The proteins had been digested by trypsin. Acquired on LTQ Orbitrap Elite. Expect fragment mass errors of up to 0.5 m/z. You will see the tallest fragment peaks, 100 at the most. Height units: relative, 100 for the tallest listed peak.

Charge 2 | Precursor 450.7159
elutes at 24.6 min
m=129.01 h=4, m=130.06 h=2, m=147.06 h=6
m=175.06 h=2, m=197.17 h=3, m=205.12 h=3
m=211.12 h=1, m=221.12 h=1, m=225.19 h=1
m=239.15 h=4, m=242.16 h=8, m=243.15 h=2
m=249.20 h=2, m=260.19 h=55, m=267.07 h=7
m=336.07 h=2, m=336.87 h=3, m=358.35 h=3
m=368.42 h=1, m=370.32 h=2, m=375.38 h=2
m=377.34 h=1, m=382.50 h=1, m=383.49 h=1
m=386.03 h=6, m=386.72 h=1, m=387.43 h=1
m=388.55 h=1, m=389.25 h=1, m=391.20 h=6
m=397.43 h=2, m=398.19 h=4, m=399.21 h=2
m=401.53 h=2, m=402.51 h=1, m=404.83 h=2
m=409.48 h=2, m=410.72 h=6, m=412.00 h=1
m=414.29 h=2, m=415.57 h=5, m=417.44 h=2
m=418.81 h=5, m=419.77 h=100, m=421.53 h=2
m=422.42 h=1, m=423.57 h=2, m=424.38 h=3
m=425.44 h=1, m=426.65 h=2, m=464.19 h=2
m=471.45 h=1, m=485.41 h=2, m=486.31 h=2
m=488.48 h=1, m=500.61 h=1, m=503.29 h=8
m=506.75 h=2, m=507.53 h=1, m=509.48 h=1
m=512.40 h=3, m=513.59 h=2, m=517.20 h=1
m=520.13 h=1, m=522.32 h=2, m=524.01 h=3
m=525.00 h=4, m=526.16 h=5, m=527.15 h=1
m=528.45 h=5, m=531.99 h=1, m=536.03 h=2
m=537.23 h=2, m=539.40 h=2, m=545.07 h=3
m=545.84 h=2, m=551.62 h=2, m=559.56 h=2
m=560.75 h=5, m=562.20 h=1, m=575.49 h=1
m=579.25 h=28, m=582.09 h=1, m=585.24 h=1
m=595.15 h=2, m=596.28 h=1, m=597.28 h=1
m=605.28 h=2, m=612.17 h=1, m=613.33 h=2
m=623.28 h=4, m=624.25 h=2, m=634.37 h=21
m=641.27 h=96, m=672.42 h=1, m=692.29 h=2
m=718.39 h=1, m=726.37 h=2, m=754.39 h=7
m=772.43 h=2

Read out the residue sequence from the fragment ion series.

The precursor ion at m/z 450.7159 carries charge 2+, so its neutral mass is 899.417 Da.

We read the y series from the C-terminus, starting from water plus a proton (19.018):
y1 147.06: +128.04 = K/Q
y2 260.19: +113.13 = L/I
y4 503.29: +243.10 = tentatively D + K/Q, or E + N, or G + W, or R + S, order unknown
y5 634.37: +131.08 = M
Mass difference, last y ion to MH+: 266.05 = tentatively E + H, order unknown

From a start of one proton (1.007), the b ions read from the N-terminal end:
b2 267.07: +266.06 = tentatively E + H, order unknown
b3 398.19: +131.12 = M
b4 526.16: +127.97 = K/Q
b5 641.27: +115.11 = D
How far from the last b ion to MH+ minus water? 241.14 = tentatively K/Q + L/I, order unknown

The steps fix <266.06>M(K/Q)DL(K/Q), where a mass stands for residues that they leave open. L stands for leucine or isoleucine, which have the same mass.

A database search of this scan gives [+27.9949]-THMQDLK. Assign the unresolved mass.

266.06: [+27.9949]-TH, 266.102 by calculation
Its calculated mass is 899.417 Da, and the precursor gives 899.417.

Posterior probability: 90%
Fragment annotation:
641.27: b5
260.19: y2
634.37: y5
503.29: y4
242.16: y2-H2O
267.07: b2
147.06: y1
526.16: b4
398.19: b3
623.28: b5-H2O
239.15: a2
527.15: b4 M+1